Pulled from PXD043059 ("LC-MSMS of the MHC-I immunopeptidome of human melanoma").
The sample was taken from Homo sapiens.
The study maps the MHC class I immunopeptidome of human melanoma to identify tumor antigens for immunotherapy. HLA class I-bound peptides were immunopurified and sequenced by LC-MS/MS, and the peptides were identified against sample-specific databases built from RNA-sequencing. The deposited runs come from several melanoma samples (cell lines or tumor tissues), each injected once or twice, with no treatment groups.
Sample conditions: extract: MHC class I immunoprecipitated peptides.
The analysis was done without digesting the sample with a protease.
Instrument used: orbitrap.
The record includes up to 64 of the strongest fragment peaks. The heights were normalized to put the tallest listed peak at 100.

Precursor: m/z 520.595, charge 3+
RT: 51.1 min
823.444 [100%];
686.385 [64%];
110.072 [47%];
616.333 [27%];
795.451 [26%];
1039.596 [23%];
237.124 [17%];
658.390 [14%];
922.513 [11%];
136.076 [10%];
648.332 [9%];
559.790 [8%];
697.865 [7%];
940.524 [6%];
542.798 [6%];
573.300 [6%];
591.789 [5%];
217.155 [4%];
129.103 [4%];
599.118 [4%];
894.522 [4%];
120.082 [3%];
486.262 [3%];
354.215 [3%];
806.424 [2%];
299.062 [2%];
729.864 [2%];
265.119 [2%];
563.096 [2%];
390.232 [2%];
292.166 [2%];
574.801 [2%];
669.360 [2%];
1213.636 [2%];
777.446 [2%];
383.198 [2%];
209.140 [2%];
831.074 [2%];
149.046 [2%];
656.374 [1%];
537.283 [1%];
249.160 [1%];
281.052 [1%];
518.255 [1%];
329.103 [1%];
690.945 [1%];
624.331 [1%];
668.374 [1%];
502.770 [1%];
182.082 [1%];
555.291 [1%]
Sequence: TYINM(+15.99)REVSQRF
Conf.: fairly high
Other candidates: -
Modifications: oxidation on M5
Formula: C67H106N20O21S
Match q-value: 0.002
Protein match: Calpain-3 (CAPN3, P20807)
Location: 536-547
Taxon: Homo sapiens
Measured neutral mass: 1558.763 Da
Residues the ladder does not order: N4-R6, E7-V8, S9-F12
Interpreted peaks: 120.08 (F immonium), 136.08 (Y immonium), 237.12 (a2), 265.12 (b2), 383.20 (y6^2+), 537.28 (y4), 559.79 (y9-CH4SO^2+), 591.79 (y9^2+), 616.33 (y10-CH4SO^2+), 648.33 (y10^2+), 697.87 (y11-CH4SO^2+), 729.86 (y11^2+)